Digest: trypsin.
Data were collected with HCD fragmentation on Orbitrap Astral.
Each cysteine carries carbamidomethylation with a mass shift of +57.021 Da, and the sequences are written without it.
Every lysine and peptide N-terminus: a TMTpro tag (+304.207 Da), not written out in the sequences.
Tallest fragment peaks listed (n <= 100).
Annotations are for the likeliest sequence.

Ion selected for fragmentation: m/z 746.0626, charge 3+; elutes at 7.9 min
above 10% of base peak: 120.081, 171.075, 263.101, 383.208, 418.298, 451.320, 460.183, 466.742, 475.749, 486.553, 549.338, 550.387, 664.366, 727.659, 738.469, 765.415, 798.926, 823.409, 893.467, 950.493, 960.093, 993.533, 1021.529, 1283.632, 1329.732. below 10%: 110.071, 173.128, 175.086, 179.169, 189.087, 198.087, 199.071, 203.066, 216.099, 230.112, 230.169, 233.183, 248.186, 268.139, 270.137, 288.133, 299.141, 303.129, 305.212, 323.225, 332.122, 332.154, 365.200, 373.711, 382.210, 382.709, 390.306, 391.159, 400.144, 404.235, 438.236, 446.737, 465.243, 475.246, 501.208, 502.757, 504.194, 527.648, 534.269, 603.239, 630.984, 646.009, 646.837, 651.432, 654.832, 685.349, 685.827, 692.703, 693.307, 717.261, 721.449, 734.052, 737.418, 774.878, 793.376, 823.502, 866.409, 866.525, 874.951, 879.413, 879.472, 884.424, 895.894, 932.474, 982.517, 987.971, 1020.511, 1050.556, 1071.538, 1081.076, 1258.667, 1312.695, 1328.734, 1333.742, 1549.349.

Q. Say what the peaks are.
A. y1 at 451.32, y2 at 550.39, y3 at 651.43, y4 at 738.47, y5 at 866.53, b1 at 418.30, b2 at 549.34, b3 at 664.37, b4 at 765.42, b5 at 893.47, b6 at 950.49, b7 at 1021.53, b9 at 1283.63, b6-H2O at 932.47, a1 at 390.31, a4 at 737.42, a7 at 993.53, internal ST-H2O at 171.08, internal ST at 189.09, internal SQ-H2O at 198.09, internal DS at 203.07, internal SQ at 216.10, internal TQ at 230.11, internal FD at 263.10, internal SQS at 303.13, internal GAFD at 391.16, immonium F at 120.08, tag ion at 305.21

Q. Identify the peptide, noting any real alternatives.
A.
1) LMDTQGAFDSQSTVK	99%

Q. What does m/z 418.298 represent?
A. Peak at m/z 418.298, assigned b1: the first residue (L), charge 1+.